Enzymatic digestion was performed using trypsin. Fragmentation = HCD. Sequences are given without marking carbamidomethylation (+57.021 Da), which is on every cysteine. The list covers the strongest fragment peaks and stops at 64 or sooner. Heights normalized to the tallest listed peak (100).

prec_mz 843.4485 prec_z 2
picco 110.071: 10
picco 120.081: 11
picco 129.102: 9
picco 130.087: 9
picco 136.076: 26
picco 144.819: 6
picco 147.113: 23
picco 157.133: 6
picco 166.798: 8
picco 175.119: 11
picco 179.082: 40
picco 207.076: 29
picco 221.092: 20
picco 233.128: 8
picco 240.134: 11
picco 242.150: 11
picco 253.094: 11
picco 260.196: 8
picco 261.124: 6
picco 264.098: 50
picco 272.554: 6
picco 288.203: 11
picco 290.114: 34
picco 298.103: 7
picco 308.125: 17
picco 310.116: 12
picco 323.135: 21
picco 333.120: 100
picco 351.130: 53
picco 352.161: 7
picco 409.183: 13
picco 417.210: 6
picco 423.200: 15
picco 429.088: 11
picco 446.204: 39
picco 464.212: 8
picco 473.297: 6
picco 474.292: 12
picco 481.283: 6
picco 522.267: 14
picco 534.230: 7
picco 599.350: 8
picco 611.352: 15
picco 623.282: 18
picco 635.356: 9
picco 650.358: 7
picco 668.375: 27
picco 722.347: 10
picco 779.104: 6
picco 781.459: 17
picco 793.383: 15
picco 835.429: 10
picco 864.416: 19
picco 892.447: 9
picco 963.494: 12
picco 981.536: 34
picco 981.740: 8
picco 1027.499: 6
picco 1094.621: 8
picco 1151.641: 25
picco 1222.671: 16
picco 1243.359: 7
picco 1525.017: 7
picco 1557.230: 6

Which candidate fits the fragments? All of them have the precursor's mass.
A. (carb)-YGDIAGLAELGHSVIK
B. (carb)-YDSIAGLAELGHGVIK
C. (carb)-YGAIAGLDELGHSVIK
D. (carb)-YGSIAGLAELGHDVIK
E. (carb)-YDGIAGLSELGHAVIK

Pick D, (carb)-YGSIAGLAELGHDVIK.

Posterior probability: 99%
Annotation: imm H (110.071), y1-H2O (129.102), y1-NH3 (130.087), imm Y (136.076), y1 (147.113), a1 (179.082), b1 (207.076), internal IAG (242.150), internal HD (253.094), y2 (260.196), b2 (264.098), internal GHD (310.116), a3 (323.135), b3-H2O (333.120), b3 (351.130), internal HDV (352.161), internal GHDV (409.183), internal LGHD (423.200), b4-H2O (446.204), b4 (464.212), y4 (474.292), y5 (611.352), y6-H2O (650.358), y6 (668.375), y7 (781.459), y9 (981.536), y10 (1094.621), y11 (1151.641), y12 (1222.671)